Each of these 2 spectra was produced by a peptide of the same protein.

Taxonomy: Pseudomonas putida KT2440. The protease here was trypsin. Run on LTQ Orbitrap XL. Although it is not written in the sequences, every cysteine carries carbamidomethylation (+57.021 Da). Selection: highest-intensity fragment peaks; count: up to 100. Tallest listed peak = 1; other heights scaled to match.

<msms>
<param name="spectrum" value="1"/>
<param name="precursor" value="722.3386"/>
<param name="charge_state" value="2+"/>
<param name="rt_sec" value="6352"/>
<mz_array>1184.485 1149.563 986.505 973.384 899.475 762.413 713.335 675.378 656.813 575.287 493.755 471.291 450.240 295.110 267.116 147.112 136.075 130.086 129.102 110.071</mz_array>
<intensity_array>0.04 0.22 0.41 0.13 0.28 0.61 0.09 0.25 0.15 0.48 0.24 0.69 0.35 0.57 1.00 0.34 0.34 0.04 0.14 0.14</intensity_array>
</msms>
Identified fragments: 267.116: a2, 471.291: y5, 762.413: y8, 295.110: b2, 575.287: y11++, 986.505: y10, 450.240: y9++, 147.112: y1, 136.075: imm(Y), 899.475: y9, 675.378: y7, 493.755: y10++, 1149.563: y11, 656.813: y12++, 110.071: imm(H), 129.102: y1-H2O, 973.384: b8, 713.335: p-H2O++, 130.086: y1-NH3, 1184.485: b11
Leading candidate: MYYSHSGFPGGIK [99%]

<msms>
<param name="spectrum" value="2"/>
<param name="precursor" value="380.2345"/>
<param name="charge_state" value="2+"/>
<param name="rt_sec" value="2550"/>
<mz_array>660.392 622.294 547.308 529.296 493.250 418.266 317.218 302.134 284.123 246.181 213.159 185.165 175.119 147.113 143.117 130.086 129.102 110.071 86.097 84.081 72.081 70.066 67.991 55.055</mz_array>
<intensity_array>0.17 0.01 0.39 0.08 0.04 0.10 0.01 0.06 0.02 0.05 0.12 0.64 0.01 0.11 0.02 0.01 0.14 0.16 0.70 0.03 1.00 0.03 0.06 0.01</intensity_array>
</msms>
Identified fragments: 72.081: imm(V), 86.097: imm(L/I), 185.165: a2, 547.308: y5, 660.392: y6, 129.102: y1-H2O, 213.159: b2, 147.113: y1, 418.266: y4, 529.296: y5-H2O, 302.134: internal ETA, 246.181: y2, 84.081: imm(K-NH3), 284.123: internal ETA-H2O, 130.086: y1-NH3, 317.218: y3
Leading candidate: VIETAVK [99%]

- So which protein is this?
  Large ribosomal subunit protein uL13 (rplM, Q88N97).

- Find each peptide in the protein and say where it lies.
  MYYSHSGFPGGIK (73-85), VIETAVK (100-106).

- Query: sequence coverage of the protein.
  20 of 142 residues; coverage 14%.